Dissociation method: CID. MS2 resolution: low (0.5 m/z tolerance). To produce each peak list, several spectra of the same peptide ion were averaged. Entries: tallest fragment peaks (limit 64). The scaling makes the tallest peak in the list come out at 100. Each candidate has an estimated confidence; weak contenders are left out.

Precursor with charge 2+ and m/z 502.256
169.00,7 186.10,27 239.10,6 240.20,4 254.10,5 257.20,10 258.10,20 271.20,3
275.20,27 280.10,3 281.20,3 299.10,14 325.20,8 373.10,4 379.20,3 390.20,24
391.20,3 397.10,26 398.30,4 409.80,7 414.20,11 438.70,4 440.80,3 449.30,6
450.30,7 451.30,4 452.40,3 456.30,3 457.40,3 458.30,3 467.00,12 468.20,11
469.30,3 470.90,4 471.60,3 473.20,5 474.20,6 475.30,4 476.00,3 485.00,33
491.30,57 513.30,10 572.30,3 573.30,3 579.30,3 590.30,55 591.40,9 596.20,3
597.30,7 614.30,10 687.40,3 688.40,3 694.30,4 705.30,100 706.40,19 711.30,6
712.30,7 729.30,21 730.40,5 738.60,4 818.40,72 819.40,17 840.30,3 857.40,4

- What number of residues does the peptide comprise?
  Peptide length = 9 residues.

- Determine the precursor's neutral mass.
  The neutral mass is 1002.497 Da, from (m/z − 1.00728) × 2.

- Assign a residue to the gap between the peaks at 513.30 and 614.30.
  Delta = 101.00; match: threonine (T) (residue mass 101.05).

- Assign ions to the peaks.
  705.30 [y6], 818.40 [y7], 491.30 [y4], 590.30 [y5], 275.20 [y2], 186.10 [b2], 397.10 [b4-NH3], 390.20 [y3], 729.30 [b7], 258.10 [y2-NH3], 706.40 [y6 iso1], 819.40 [y7 iso1], 299.10 [b3], 467.00 [y8++], 414.20 [b4], 513.30 [b5], 614.30 [b6], 257.20 [y2-H2O], 591.40 [y5 iso1], 712.30 [b7-NH3], 597.30 [b6-NH3], 169.00 [b2-NH3], 474.20 [y4-NH3], 711.30 [b7-H2O], 730.40 [b7 iso1], 473.20 [y4-H2O], 857.40 [b8], 398.30 [b4-NH3 iso1], 281.20 [b3-H2O], 596.20 [b6-H2O], 573.30 [y5-NH3], 391.20 [y3 iso1], 687.40 [y6-H2O], 840.30 [b8-NH3], 271.20 [a3], 572.30 [y5-H2O]

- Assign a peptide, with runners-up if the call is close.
  1. ANLDVTDQK (very high)

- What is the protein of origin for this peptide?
  Enolase 1-1 (eno101, P40370), residues 80 to 88.

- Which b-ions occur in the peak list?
  b2, b3, b4, b5, b6, b7 and b8.

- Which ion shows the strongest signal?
  The identity of the m/z 705.30 peak is y6: the last 6 residues (DVTDQK), charge 1+.

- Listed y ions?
  y2, y3, y4, y5, y6, y7 and y8.